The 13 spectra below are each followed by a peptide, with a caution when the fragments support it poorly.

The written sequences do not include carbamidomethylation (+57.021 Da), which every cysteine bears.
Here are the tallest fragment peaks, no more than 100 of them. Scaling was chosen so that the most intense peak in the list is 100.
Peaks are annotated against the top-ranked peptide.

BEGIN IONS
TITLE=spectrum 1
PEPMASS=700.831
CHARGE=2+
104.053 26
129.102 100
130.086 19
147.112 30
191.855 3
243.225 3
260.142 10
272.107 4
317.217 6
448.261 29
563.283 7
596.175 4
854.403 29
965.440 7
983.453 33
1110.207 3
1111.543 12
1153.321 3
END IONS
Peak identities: {"immonium M": 104.05, "y(1)-H2O+": 129.10, "y(1)-NH3+": 130.09, "y(1)+": 147.11, "internal-MK": 260.14, "b(3)-H2O+": 272.11, "y(3)+": 317.22, "y(4)+": 448.26, "y(5)+": 563.28, "y(7)+": 854.40, "y(8)-H2O+": 965.44, "y(8)+": 983.45, "y(9)+": 1111.54}
First choice: ASMKEYQDMGIK (near certain)
PTMs: none; Theoretical neutral mass: 1399.6476 Da; Measured neutral mass: 1399.647 Da

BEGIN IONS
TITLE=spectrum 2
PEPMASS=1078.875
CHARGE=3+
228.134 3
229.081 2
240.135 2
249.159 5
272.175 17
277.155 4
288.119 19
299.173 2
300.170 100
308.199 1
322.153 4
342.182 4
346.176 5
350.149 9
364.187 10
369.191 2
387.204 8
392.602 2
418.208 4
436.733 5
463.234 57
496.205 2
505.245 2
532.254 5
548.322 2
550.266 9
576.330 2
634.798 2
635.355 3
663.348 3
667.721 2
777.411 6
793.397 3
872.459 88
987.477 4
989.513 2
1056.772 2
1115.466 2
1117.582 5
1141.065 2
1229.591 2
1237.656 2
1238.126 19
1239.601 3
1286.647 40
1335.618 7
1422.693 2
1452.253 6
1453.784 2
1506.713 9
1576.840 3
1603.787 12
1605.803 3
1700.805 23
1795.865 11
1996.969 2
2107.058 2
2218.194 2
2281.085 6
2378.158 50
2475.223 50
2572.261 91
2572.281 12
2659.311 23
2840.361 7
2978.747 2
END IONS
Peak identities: {"internal-YI-CO": 249.16, "a(2)+": 272.18, "internal-YI": 277.16, "internal-LGQ": 299.17, "b(2)+": 300.17, "internal-WY-CO": 322.15, "internal-YIS-H2O": 346.18, "internal-WY": 350.15, "internal-YIS": 364.19, "y(3)+": 418.21, "y(7)++": 436.73, "b(3)+": 463.23, "a(4)+": 548.32, "internal-WYIS": 550.27, "b(4)+": 576.33, "a(5)+": 635.36, "b(5)+": 663.35, "y(7)+": 872.46, "y(8)+": 987.48, "y(20)++": 1141.07, "y(22)-NH3++": 1229.59, "y(22)++": 1238.13, "y(23)++": 1286.65, "y(11)+": 1335.62, "b(15)-H2O+": 1605.80, "y(15)+": 1795.87, "y(20)+": 2281.09, "y(21)+": 2378.16, "y(22)+": 2475.22, "y(23)+": 2572.26, "y(24)+": 2659.31}
First choice: LWYISPPPPSTSLPSYLGQYDPQTKQDR (very likely)
PTMs: none; Theoretical neutral mass: 3233.6033 Da; Measured neutral mass: 3233.603 Da

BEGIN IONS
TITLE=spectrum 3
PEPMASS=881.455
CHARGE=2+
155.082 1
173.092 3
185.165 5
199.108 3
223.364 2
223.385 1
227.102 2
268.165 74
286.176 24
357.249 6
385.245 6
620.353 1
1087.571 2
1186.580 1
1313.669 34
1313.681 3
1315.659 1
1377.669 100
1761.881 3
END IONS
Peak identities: {"b(2)-H2O+": 155.08, "b(2)+": 173.09, "internal-PE-CO": 199.11, "internal-PE": 227.10, "b(3)-H2O+": 268.17, "b(3)+": 286.18, "a(4)+": 357.25, "b(4)+": 385.25, "y(5)+": 620.35, "y(10)-CH4SO+": 1087.57, "y(12)-CH4SO+": 1313.67, "y(12)+": 1377.67}
First choice: ATLVPESDESLGM(+15.99)LRK (very likely)
PTMs: oxidation on M13; Theoretical neutral mass: 1760.8979 Da; Measured neutral mass: 1760.895 Da

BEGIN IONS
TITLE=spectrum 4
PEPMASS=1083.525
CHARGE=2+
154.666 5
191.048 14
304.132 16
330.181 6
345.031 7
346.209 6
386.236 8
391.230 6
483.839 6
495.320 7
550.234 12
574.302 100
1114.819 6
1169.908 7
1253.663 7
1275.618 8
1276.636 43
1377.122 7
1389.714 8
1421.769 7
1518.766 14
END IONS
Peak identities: {"y(3)+": 346.21, "b(5)+": 550.23, "y(5)+": 574.30, "y(12)+": 1275.62}
First choice: VGFDMVEIGESSIDLPMAQK (toss-up)
Measured neutral mass: 2165.035 Da

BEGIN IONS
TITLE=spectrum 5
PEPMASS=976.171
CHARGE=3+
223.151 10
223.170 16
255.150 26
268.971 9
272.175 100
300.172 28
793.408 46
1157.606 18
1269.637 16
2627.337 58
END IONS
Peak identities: {"a(2)+": 272.18, "b(2)+": 300.17, "y(6)+": 793.41, "y(10)+": 1269.64, "y(22)+": 2627.34}
First choice: WLSNIIADFNRLVDLYAEPEYKEK (toss-up)
Measured neutral mass: 2925.491 Da

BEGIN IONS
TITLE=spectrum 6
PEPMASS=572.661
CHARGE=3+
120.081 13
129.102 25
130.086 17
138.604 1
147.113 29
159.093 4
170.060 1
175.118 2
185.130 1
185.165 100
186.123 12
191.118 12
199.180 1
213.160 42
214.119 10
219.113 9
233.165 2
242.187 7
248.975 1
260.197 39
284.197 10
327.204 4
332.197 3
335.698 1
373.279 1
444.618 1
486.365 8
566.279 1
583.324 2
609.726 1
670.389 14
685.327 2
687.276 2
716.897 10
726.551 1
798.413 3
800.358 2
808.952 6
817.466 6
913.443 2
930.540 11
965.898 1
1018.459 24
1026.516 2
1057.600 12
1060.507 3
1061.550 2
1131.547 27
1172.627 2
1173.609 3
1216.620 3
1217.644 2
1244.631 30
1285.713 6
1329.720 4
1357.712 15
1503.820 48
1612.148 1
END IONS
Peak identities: {"immonium F": 120.08, "y(1)-H2O+": 129.10, "y(1)-NH3+": 130.09, "y(1)+": 147.11, "internal-IA": 185.13, "a(2)+": 185.17, "internal-AF-CO": 191.12, "b(2)+": 213.16, "internal-AF": 219.11, "y(2)-H2O+": 242.19, "y(2)+": 260.20, "b(3)+": 284.20, "internal-IAF": 332.20, "y(3)+": 373.28, "y(4)+": 486.37, "y(13)++": 716.90, "y(15)++": 808.95, "y(10)+": 1057.60, "y(11)+": 1172.63, "y(12)+": 1285.71, "y(14)+": 1503.82}
First choice: VIAFLDGDRAGDLILK (near certain)
PTMs: none; Theoretical neutral mass: 1714.9618 Da; Measured neutral mass: 1714.961 Da

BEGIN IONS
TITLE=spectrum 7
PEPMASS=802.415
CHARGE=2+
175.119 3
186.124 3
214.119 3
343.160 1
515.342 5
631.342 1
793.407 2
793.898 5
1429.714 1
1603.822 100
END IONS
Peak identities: {"y(1)+": 175.12, "a(2)+": 186.12, "b(2)+": 214.12, "b(3)+": 343.16, "y(4)+": 515.34, "y(11)++": 631.34, "precursor-H2O++": 793.41, "precursor-NH3++": 793.90, "b(13)+": 1429.71, "precursor+": 1603.82}
First choice: NVELGTCVTDAIRR (very likely)
PTMs: only the fixed ones; Theoretical neutral mass: 1602.8148 Da; Measured neutral mass: 1602.815 Da

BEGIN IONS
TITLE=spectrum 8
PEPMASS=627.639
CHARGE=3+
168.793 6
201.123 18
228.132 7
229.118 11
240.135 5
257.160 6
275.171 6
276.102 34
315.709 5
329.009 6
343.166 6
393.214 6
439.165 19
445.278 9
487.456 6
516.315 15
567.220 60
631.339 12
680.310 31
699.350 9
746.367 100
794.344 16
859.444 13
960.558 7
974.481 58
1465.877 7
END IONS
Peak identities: {"internal-ID-CO": 201.12, "internal-IN": 228.13, "internal-ID": 229.12, "y(2)-H2O+": 257.16, "y(2)+": 275.17, "b(2)+": 276.10, "b(3)+": 439.17, "y(4)+": 445.28, "y(5)+": 516.32, "b(4)+": 567.22, "y(6)+": 631.34, "b(5)+": 680.31, "y(7)+": 746.37, "b(6)+": 794.34, "y(8)+": 859.44, "y(9)+": 974.48}
First choice: M(+15.99)QYQINIDIDDAGLQK (near certain)
PTMs: oxidation on M1; Theoretical neutral mass: 1879.8986 Da; Measured neutral mass: 1879.895 Da

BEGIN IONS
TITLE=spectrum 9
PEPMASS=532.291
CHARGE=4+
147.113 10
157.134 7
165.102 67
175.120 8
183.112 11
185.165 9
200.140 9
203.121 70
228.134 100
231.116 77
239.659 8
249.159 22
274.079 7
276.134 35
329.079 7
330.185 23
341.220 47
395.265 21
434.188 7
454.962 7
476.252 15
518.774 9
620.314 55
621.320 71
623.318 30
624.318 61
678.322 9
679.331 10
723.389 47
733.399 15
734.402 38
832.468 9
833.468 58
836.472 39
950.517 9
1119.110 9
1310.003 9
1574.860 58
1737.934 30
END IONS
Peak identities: {"y(1)+": 147.11, "b(2)+": 276.13, "y(6)-NH3+": 678.32, "b(14)++": 833.47, "y(14)+": 1574.86, "y(15)+": 1737.93}
First choice: FQLYGNLRPIKTYANAEK (very likely)
PTMs: none; Theoretical neutral mass: 2125.1320 Da; Measured neutral mass: 2125.135 Da

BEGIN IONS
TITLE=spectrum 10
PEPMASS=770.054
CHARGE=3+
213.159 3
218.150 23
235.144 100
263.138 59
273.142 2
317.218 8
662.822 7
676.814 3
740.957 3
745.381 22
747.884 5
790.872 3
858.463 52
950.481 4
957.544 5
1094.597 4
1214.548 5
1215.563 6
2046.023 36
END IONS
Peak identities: {"internal-VI": 213.16, "y(2)+": 218.15, "a(2)+": 235.14, "b(2)+": 263.14, "y(3)+": 317.22, "y(7)+": 745.38, "y(8)+": 858.46, "y(9)+": 957.54, "y(10)+": 1094.60, "b(10)+": 1214.55, "y(18)+": 2046.02}
First choice: YVINTHSHFDHVLGNEQVAK (very likely)
PTMs: none; Theoretical neutral mass: 2307.1396 Da; Measured neutral mass: 2307.140 Da

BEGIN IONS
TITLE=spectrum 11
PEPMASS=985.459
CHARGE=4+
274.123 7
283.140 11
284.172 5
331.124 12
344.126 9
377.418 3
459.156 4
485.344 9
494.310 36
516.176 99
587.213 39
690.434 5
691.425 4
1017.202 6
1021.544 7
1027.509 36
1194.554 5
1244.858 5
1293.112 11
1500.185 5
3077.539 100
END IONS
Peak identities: {"y(17)++": 1027.51, "b(22)++": 1194.55, "y(22)++": 1293.11, "b(27)-NH3++": 1500.19}
First choice: KDMDSGTTHHMITSDLDFAIGNDIDREKTVM(+15.99)SWR (toss-up)
Measured neutral mass: 3937.807 Da

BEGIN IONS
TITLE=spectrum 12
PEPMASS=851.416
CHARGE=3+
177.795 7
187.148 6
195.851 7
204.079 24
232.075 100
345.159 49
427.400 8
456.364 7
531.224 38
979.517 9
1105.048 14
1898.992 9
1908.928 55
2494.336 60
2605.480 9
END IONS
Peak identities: {"a(2)+": 204.08, "b(2)+": 232.08, "b(3)+": 345.16, "b(5)+": 531.22, "y(18)+": 1908.93}
First choice: CAIADIPYGGGKGGIICNPKEM(+15.99)SK (toss-up)
Measured neutral mass: 2551.226 Da

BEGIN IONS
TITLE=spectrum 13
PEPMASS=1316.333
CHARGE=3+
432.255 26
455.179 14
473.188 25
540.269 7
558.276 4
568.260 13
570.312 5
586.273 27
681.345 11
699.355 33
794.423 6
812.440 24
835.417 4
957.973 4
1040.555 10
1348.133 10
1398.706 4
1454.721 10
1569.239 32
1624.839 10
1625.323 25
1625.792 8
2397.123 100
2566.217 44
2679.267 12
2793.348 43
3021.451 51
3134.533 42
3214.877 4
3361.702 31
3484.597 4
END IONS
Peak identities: {"y(4)+": 432.26, "b(4)-H2O+": 455.18, "b(4)+": 473.19, "a(5)+": 558.28, "b(5)-H2O+": 568.26, "b(5)+": 586.27, "b(6)-H2O+": 681.35, "b(6)+": 699.36, "b(7)-H2O+": 794.42, "b(7)+": 812.44, "y(17)++": 957.97, "b(9)+": 1040.56, "y(25)++": 1348.13, "y(30)++": 1624.84, "y(22)+": 2397.12, "y(31)+": 3361.70}
First choice: ELDDILLLDIVQGLPQGEAMDINHQLSERGSDSVAR (very likely)
PTMs: none; Theoretical neutral mass: 3945.9742 Da; Measured neutral mass: 3945.977 Da

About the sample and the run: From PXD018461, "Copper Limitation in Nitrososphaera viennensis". Source species: Nitrososphaera viennensis EN76. The enzyme used for digestion was trypsin. Instrument | Q Exactive Plus. Where isotope peaks gave a fragment's charge, it was converted to its singly charged m/z.